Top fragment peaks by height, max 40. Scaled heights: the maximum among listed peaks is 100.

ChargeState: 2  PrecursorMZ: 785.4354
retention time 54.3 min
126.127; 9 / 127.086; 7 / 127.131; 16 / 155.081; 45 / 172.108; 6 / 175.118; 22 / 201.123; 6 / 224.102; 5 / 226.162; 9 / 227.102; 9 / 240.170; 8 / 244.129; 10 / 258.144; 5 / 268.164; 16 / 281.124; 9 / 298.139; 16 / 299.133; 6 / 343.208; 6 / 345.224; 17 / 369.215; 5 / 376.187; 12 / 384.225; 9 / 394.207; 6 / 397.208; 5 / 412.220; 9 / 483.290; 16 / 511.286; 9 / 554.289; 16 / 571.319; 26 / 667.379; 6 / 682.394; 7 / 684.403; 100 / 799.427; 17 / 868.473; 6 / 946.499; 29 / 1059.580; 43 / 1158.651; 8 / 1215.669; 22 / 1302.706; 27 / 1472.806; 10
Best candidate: PGLSGVLFDLPEAVR, confident, 99%
PTMs: none; Monoisotopic mass: 1568.8562 Da; Explained intensity: 86%; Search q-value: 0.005; Protein match: O-methyltransferase family 2 (KCV87_04075, A0A1U9Y7P9); Position in protein: 200-214; Observed mass: 1568.856 Da
Ion assignments: a2 (127.086) | b2 (155.081) | y1 (175.118) | int LS (201.123) | int PE (227.102) | a3 (240.170) | int SGV (244.129) | int GLS (258.144) | b3 (268.164) | int PEA (298.139) | y3 (345.224) | int LFD (376.187) | a5 (384.225) | b5-18 (394.207) | int PEAV (397.208) | b5 (412.220) | a6 (483.290) | b6 (511.286) | y5-17 (554.289) | y5 (571.319) | y6-17 (667.379) | y6 (684.403) | y7 (799.427) | y8 (946.499) | y9 (1059.580) | y10 (1158.651) | y11 (1215.669) | y12 (1302.706) | y14 (1472.806)

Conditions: The sample derives from Actinosynnema pretiosum. Experimental condition: strain: ATCC 31280; material: mycelium cell lysate; genotype: wild type; extract: photoaffinity probe pull-down, streptavidin enrichment; tmt mix: dead-YNE control probe (126) and QG-YNE AP-3 probe (127). Digestion: trypsin. Data were collected with HCD fragmentation on Orbitrap Fusion Lumos.